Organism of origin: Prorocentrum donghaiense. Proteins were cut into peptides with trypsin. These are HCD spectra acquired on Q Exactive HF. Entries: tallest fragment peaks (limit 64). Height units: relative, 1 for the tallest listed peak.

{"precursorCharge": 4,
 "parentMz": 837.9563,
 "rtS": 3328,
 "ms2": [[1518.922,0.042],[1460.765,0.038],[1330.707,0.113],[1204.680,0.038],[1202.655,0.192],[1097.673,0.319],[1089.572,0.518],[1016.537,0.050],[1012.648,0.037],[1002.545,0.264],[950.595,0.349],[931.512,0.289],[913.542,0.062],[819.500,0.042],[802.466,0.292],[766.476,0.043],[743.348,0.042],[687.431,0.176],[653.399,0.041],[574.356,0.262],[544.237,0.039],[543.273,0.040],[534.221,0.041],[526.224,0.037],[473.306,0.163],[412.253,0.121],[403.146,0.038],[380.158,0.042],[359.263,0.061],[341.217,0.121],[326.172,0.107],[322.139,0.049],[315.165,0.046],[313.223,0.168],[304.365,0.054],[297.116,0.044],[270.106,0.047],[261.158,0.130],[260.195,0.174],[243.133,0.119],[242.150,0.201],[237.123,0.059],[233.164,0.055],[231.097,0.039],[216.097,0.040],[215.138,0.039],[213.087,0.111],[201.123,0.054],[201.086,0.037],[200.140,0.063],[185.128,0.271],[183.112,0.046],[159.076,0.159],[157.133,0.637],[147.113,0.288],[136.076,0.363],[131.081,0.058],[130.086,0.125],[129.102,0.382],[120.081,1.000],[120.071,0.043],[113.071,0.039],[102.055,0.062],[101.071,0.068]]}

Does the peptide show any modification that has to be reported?
No reportable modification.

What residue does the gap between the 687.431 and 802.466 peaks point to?
Gap of 115.035 observed, consistent with residue mass 115.027 for aspartate (D).

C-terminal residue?
K, lysine.

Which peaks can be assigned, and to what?
y1 at 147.11 | y2 at 260.20 | y3 at 359.26 | y4 at 473.31 | y5 at 574.36 | y6 at 687.43 | y7 at 802.47 | y8 at 931.51 | y9 at 1002.55 | y10 at 1089.57 | y11 at 1202.66 | y13 at 1330.71 | b2 at 185.13 | b3 at 242.15 | b4 at 341.22 | b5 at 412.25 | b10 at 950.60 | b11 at 1097.67 | y1-18 at 129.10 | y1-17 at 130.09 | y27-17(2+) at 1460.77 | b9-18 at 819.50 | a2 at 157.13 | a4 at 313.22 | int GT-28 at 131.08 | int GT at 159.08 | int LS-18 at 183.11 | int AK at 200.14 | int AE at 201.09 | int LS at 201.12 | int ET-18 at 213.09 | int IT at 215.14 | int TN at 216.10 | int ET at 231.10 | int LF-28 at 233.16 | int LE at 243.13 | int LF at 261.16 | int TNV at 315.17 | int TYG at 322.14 | int SAED at 403.15 | imm(Q) at 101.07 | imm(E) at 102.06 | imm(F) at 120.08 | imm(Y) at 136.08

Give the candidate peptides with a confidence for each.
AIGVAKPLSLFLETYGTEQGALSAEDITNVLK - 0.99